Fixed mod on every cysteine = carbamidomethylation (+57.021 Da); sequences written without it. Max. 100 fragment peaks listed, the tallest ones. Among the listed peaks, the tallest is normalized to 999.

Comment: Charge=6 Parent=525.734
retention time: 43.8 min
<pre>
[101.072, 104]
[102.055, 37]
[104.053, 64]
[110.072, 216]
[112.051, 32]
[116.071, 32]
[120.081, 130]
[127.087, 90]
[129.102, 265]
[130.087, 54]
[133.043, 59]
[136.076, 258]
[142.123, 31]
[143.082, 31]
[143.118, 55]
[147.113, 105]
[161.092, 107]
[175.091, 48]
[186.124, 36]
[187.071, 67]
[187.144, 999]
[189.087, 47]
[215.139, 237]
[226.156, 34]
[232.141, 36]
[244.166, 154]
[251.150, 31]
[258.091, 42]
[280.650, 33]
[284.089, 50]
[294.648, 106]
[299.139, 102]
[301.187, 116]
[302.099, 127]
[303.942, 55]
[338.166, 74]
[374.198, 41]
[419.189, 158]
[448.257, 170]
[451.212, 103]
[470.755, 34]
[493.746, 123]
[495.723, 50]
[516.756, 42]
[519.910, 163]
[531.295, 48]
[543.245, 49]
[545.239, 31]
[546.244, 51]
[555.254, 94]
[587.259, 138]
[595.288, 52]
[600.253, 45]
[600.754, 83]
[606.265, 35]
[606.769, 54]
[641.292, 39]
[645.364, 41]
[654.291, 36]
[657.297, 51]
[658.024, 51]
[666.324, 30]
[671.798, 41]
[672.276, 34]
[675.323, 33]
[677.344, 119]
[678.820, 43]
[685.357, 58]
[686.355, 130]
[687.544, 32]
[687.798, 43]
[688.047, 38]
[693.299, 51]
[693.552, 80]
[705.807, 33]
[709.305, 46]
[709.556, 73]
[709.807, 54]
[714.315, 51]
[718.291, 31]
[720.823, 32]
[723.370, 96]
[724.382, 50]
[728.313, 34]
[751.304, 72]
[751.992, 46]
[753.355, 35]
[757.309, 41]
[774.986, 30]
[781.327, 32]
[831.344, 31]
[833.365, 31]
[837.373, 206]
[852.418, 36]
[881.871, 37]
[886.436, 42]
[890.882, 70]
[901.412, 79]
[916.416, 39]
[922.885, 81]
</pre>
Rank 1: TLTSGGHAEHEGKPYCNHPCYSAM(+15.99)FGPK - 90%
PTMs: oxidation on M24 | Molecular formula: C135H197N39O43S3 | Calculated monoisotopic mass: 3148.3590 Da | Intensity explained: 44% | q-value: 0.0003 | Organism: Mus musculus | Precursor neutral mass: 3148.360 Da
Assignments: y(1) 147.113; y(2) 244.166; y(3) 301.187; y(4) 448.257; y(5) 595.288; y(6) 666.324; y(7) 753.355; y(8) 916.416; y(10)^2+ 587.259; y(15)^2+ 922.885; b(2) 215.139; y(1)-H2O 129.102; y(1)-NH3 130.087; y(2)-H2O 226.156; y(5)-CH4SO 531.295; y(10)-CH4SO^2+ 555.254; y(15)-CH4SO^2+ 890.882; a(2) 187.144; imm(E) 102.055; imm(M) 104.053; imm(H) 110.072; imm(F) 120.081; imm(C(cam)) 133.043; imm(Y) 136.076

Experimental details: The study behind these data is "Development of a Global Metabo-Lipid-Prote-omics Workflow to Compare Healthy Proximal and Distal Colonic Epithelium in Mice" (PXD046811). The material is from Mus musculus. Proximal and distal colonic epithelium of healthy wild-type mice were compared using a combined metabolomics, lipidomics and proteomics workflow. Each colon region was sampled from four mice in three biopsies each. The proteomics data are label-free. The sample: genotype: wild type; health: healthy. Cleaved with trypsin. Fragmentation: HCD; instrument: Q Exactive HF-X.